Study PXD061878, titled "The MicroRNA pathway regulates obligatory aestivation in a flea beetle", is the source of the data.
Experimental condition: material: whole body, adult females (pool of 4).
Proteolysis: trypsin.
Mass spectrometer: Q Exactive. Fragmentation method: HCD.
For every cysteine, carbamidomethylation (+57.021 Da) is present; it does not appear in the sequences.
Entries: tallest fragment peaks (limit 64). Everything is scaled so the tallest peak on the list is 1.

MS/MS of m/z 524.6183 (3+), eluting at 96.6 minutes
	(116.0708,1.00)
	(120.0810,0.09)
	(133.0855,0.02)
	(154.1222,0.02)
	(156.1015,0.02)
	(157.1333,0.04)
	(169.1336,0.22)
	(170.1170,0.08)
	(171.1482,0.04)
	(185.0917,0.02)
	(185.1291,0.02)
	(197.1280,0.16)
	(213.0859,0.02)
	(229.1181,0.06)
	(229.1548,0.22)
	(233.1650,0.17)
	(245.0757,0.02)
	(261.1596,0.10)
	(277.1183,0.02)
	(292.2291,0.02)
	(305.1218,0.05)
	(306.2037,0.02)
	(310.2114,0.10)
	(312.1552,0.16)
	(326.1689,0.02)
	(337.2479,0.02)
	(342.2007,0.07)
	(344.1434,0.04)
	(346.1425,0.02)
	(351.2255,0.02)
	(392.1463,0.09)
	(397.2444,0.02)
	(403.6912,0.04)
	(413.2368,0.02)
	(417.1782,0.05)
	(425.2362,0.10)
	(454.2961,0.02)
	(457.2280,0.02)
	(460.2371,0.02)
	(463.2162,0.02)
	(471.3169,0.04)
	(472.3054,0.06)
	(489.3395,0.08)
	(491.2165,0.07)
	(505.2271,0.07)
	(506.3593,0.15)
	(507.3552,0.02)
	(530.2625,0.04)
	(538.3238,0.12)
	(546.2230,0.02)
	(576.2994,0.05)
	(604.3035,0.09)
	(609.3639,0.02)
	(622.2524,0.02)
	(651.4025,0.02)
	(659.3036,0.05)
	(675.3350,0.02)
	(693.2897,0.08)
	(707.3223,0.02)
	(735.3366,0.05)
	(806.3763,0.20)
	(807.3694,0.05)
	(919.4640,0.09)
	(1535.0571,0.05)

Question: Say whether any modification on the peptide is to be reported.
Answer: None to report.

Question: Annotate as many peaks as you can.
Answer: {"116.0708": "y1 +P", "229.1548": "y2 +L", "261.1596": "b2 +IF", "505.2271": "b4 +ED", "604.3035": "b5 +V", "735.3366": "b6 +M", "806.3763": "b7 +A", "919.4640": "b8 +I", "310.2114": "y3-H2O", "233.1650": "a2", "576.2994": "a5", "157.1333": "internal-AI-CO", "169.1336": "internal-PV-CO", "185.0917": "internal-DP-CO", "185.1291": "internal-AI", "197.1280": "internal-PV", "213.0859": "internal-DP", "229.1181": "internal-LD", "245.0757": "internal-ED", "277.1183": "internal-FE", "312.1552": "internal-DPV", "326.1689": "internal-LDP", "342.2007": "internal-ILD", "344.1434": "internal-EDV", "346.1425": "internal-DVM", "392.1463": "internal-FED", "413.2368": "internal-AILD", "417.1782": "internal-DVMA", "491.2165": "internal-FEDV", "120.0810": "F immonium"}

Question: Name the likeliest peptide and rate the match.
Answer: IFEDVMAILDPVLP, probability 99%